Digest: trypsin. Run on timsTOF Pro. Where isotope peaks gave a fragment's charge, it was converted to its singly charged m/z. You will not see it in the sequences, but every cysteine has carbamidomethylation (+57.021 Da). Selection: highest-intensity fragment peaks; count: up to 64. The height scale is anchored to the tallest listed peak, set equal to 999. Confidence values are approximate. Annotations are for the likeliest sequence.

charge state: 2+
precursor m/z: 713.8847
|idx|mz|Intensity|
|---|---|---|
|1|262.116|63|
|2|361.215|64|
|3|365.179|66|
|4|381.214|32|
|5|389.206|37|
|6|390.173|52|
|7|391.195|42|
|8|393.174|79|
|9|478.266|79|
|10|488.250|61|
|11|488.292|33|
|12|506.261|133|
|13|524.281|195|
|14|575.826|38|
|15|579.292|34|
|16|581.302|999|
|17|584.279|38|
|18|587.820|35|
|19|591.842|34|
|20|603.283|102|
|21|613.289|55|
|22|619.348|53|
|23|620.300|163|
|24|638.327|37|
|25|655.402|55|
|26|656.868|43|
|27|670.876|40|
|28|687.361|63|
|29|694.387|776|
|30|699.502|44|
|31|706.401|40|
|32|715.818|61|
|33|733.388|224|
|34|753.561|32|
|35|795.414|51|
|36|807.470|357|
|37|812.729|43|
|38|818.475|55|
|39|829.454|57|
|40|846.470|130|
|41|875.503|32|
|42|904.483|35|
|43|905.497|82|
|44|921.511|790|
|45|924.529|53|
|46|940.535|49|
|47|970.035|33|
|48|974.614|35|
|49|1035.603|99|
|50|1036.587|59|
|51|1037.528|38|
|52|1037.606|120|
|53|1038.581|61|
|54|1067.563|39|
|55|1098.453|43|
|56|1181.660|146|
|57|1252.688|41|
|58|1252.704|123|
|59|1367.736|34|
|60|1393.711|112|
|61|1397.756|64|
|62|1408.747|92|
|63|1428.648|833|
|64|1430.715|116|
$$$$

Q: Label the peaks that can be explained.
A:
  581.302 y5
  921.511 y8
  694.387 y6
  807.470 y7
  733.388 b7
  524.281 y4
  620.300 b6
  1181.660 y10
  506.261 b5
  846.470 b8
  1252.704 y11
  603.283 b6-NH3
  393.174 b4
  478.266 a5
  365.179 a4
  361.215 y3
  488.250 b5-H2O
  829.454 b8-NH3
  818.475 a8
  904.483 y8-NH3

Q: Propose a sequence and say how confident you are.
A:
1. SSAFLNLIGYVSR, probability 99%

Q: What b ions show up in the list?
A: b4, b5, b6, b7 and b8.

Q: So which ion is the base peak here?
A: m/z 581.302 corresponds to y5, i.e. the last 5 residues (GYVSR), charge 1+.

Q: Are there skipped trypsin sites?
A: Zero missed sites.

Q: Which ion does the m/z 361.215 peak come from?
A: The ion at m/z 361.215 is y3, corresponding to the last 3 residues (VSR), charge 1+.